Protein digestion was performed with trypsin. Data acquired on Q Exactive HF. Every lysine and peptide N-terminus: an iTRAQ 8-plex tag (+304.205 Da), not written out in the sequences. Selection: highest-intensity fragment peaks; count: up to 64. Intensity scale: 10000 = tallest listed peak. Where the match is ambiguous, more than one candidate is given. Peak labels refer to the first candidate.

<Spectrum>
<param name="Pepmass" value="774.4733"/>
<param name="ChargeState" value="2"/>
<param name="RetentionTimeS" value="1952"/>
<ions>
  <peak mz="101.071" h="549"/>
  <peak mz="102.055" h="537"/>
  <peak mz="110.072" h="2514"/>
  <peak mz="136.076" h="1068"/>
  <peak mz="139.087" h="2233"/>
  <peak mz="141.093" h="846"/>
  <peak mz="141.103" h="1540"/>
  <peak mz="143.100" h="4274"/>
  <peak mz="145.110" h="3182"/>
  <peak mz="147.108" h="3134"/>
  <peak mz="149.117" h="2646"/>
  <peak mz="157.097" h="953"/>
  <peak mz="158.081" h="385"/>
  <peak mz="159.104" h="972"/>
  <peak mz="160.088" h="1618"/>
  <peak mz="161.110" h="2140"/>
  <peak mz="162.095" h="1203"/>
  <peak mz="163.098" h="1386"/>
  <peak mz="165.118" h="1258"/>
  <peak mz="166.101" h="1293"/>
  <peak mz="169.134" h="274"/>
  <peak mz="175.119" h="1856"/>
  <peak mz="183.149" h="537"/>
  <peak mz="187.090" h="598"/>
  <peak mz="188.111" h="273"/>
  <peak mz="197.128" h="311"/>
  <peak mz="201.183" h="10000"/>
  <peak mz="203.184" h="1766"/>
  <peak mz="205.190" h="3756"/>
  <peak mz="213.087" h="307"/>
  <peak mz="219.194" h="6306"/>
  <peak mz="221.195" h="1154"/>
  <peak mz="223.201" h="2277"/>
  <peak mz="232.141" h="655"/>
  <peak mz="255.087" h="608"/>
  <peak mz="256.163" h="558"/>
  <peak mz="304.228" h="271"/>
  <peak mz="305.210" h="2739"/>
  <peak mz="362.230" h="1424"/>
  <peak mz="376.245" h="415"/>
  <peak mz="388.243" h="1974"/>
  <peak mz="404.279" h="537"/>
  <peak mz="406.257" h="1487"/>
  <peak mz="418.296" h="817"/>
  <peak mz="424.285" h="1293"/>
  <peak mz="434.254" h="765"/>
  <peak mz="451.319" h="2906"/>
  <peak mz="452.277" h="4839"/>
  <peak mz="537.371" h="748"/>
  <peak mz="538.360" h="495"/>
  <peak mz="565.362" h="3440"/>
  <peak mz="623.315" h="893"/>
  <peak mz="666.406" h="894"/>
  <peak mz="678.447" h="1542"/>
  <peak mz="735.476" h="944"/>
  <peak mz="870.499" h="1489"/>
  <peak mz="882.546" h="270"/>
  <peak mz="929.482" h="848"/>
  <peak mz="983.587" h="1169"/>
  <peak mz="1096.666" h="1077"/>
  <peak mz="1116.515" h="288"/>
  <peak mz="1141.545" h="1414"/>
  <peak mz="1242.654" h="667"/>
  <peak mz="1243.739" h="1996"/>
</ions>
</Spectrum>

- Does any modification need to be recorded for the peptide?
  None to report.

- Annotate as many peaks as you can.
  451.319 -> y(1), 666.406 -> y(3), 870.499 -> y(5), 1096.666 -> y(7), 452.277 -> b(1), 565.362 -> b(2), 678.447 -> b(3), 735.476 -> b(4), 882.546 -> b(5), 983.587 -> b(6), 424.285 -> a(1), 537.371 -> a(2), 305.210 -> intact tag

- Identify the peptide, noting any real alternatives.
  #1 FLLGFTNK - 0.99

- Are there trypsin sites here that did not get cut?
  No missed sites.

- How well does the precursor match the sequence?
  From the calculated m/z, 774.4739, an error of -0.8 ppm follows.